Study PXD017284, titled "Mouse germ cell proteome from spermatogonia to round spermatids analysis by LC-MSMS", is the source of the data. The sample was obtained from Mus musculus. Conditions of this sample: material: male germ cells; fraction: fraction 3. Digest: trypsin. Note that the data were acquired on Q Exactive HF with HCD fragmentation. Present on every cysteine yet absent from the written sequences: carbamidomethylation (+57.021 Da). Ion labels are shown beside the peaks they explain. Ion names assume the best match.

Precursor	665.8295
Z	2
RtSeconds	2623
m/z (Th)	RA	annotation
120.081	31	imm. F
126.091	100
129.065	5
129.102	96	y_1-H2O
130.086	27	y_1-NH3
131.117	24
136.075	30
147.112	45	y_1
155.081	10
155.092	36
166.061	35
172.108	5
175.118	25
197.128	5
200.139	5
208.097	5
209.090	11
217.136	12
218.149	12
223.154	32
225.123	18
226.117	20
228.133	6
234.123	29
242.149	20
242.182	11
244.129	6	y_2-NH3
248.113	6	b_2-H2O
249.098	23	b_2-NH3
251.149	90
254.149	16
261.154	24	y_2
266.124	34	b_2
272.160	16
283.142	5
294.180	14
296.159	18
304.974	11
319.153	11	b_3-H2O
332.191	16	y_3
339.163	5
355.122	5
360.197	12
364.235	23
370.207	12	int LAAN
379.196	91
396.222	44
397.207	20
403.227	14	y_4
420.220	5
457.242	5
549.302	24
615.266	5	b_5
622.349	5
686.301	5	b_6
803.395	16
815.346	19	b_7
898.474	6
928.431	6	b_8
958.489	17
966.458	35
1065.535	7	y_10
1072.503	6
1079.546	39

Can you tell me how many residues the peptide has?
12 residues.

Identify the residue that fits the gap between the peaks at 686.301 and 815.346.
Spacing 129.045 -> glutamate (E), residue mass 129.043.

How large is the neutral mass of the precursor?
Applying (m/z − 1.00728) × 2 yields 1329.644 Da.

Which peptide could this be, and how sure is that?
HQAFMAELAANK
Confidence in the match: near certain

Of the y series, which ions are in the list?
y1, y2, y3, y4 and y10.

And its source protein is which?
Spectrin beta chain (Sptbn2, Q68FG2), residues 1319 to 1330.

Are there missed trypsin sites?
None.

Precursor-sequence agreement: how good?
The calculated m/z equals 665.8323; accordingly, the error equals -4.1 ppm.